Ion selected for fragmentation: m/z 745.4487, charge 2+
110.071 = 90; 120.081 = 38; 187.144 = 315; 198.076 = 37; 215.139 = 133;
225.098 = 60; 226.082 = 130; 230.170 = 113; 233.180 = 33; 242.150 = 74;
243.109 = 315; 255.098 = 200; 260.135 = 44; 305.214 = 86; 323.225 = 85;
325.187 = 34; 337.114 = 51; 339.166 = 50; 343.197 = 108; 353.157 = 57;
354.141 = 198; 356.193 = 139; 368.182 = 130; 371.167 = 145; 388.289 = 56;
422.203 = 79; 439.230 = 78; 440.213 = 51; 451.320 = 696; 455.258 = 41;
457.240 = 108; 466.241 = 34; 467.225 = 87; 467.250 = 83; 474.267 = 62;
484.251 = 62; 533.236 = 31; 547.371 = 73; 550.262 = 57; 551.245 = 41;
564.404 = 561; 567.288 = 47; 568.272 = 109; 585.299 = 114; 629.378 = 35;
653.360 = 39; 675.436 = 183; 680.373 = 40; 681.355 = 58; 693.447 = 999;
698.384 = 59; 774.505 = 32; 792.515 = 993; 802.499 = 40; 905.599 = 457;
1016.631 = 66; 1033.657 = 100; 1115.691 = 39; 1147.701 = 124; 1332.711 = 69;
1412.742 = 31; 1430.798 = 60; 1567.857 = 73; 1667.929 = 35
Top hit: TLQNQLVELK(tmtpro) [99%]
Modifications: a TMTpro tag on K10; Molecular formula: C60[13C]7H117N15[15N]2O20; Calculated mass: 1488.8836 Da; Precursor error: -0.5 ppm; From protein: Microtubule-actin cross-linking factor 1 (Macf1, D3ZHV2); Neutral mass: 1488.883 Da
Marked peaks:
110.071 = 90 "unassigned"; 120.081 = 38 "unassigned"; 187.144 = 315 "a2"; 198.076 = 37 "unassigned"; 215.139 = 133 "b2";
225.098 = 60 "unassigned"; 226.082 = 130 "unassigned"; 230.170 = 113 "unassigned"; 233.180 = 33 "unassigned"; 242.150 = 74 "internal LQ";
243.109 = 315 "internal QN"; 255.098 = 200 "unassigned"; 260.135 = 44 "unassigned"; 305.214 = 86 "tag ion"; 323.225 = 85 "unassigned";
325.187 = 34 "b3-H2O"; 337.114 = 51 "unassigned"; 339.166 = 50 "unassigned"; 343.197 = 108 "b3"; 353.157 = 57 "unassigned";
354.141 = 198 "unassigned"; 356.193 = 139 "internal LQN"; 368.182 = 130 "unassigned"; 371.167 = 145 "internal QNQ"; 388.289 = 56 "unassigned";
422.203 = 79 "unassigned"; 439.230 = 78 "b4-H2O"; 440.213 = 51 "b4-NH3"; 451.320 = 696 "y1"; 455.258 = 41 "internal NQLV";
457.240 = 108 "b4"; 466.241 = 34 "unassigned"; 467.225 = 87 "unassigned"; 467.250 = 83 "unassigned"; 474.267 = 62 "unassigned";
484.251 = 62 "internal LQNQ"; 533.236 = 31 "unassigned"; 547.371 = 73 "unassigned"; 550.262 = 57 "unassigned"; 551.245 = 41 "unassigned";
564.404 = 561 "y2"; 567.288 = 47 "b5-H2O"; 568.272 = 109 "b5-NH3"; 585.299 = 114 "b5"; 629.378 = 35 "y8-H2O²⁺";
653.360 = 39 "unassigned"; 675.436 = 183 "y3-H2O"; 680.373 = 40 "b6-H2O"; 681.355 = 58 "b6-NH3"; 693.447 = 999 "y3";
698.384 = 59 "b6"; 774.505 = 32 "y4-H2O"; 792.515 = 993 "y4"; 802.499 = 40 "unassigned"; 905.599 = 457 "y5";
1016.631 = 66 "y6-NH3"; 1033.657 = 100 "y6"; 1115.691 = 39 "unassigned"; 1147.701 = 124 "y7"; 1332.711 = 69 "unassigned";
1412.742 = 31 "unassigned"; 1430.798 = 60 "unassigned"; 1567.857 = 73 "unassigned"; 1667.929 = 35 "unassigned"

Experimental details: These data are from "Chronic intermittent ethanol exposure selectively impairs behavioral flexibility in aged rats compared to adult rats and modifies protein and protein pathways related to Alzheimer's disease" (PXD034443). The biological source of the sample is Rattus norvegicus. The sample: material: hippocampus; time: young adult (8 weeks old at start); tmt mix: ethanol gavage and water gavage rats; fraction: 21. The sample was digested using trypsin. Analysis was carried out on Q Exactive HF.